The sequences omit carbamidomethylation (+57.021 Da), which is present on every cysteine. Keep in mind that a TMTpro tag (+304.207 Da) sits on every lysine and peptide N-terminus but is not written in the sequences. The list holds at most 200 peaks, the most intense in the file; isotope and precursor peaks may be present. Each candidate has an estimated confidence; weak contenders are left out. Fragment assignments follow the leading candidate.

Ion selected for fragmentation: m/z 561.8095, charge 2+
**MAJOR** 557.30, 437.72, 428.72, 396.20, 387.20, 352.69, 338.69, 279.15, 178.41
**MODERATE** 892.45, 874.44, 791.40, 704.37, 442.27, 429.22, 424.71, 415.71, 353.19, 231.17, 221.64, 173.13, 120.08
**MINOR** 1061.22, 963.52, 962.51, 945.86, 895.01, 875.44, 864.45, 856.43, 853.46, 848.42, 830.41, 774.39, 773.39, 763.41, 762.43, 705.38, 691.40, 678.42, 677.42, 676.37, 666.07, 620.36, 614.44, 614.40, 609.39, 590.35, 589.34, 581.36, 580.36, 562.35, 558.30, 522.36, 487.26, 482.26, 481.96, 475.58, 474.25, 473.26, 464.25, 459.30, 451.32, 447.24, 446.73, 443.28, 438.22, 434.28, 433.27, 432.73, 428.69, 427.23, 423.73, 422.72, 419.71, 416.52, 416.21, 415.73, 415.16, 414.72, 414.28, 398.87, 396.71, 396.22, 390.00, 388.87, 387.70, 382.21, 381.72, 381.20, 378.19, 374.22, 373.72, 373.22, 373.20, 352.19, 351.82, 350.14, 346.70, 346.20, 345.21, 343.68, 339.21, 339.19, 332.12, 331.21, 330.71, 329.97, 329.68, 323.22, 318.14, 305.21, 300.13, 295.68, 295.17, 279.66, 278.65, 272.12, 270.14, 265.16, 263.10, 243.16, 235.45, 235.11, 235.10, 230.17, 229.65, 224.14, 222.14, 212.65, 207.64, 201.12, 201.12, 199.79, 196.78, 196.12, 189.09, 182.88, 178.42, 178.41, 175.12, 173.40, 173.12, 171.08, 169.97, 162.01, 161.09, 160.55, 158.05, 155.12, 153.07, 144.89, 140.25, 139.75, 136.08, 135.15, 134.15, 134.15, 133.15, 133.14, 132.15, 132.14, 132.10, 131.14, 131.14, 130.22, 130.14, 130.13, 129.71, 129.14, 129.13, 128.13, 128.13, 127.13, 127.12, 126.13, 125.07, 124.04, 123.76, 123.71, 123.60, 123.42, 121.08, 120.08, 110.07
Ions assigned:
231.17  y2+
442.27  b1+
557.30  b2+
704.37  b3+
791.40  b4+
396.20  b4++
892.45  b5+
446.73  b5++
773.39  b4-H2O+
387.20  b4-H2O++
874.44  b5-H2O+
437.72  b5-H2O++
487.26  b6-H2O++
414.28  a1+
676.37  a3+
763.41  a4+
864.45  a5+
332.12  internal-DFS-H2O
350.14  internal-DFS
110.07  H immonium
120.08  F immonium
305.21  cleaved tag
126.13  reporter
127.12  reporter
127.13  reporter
128.13  reporter
128.13  reporter
129.13  reporter
129.14  reporter
130.13  reporter
130.14  reporter
131.14  reporter
131.14  reporter
132.14  reporter
132.15  reporter
133.14  reporter
133.15  reporter
134.15  reporter
134.15  reporter
135.15  reporter
121.08  F immonium 13C
387.70  b4-H2O++ 13C
396.71  b4++ 13C
438.22  b5-H2O++ 13C
443.28  b1+ 13C
558.30  b2+ 13C
705.38  b3+ 13C
774.39  b4-H2O+ 13C
875.44  b5-H2O+ 13C
First choice: HDFSTVL
Probability correct: 85%
Modified residues: only the fixed ones
Molecular formula: C45[13C]7H80N10[15N]2O15
Mass error: +0.3 ppm
Bond coverage: 5 of 6
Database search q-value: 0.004
Organism: Homo sapiens
Cleavage: one end was not made by the enzyme
Stretches of unproven order: V6-L7

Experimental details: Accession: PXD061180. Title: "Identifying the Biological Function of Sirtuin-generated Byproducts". Species sampled: Homo sapiens. The sample: strain: HCT116; material: cell lysate; extract: soluble fraction after 48-58 °C heat gradient; multiplexed treatments: water control, O-acetyl-ADP-ribose, ADP-ribose, nicotinamide, NAD, AMP (1 mM each). Cleaved with trypsin. Acquired on Orbitrap Fusion Lumos with HCD.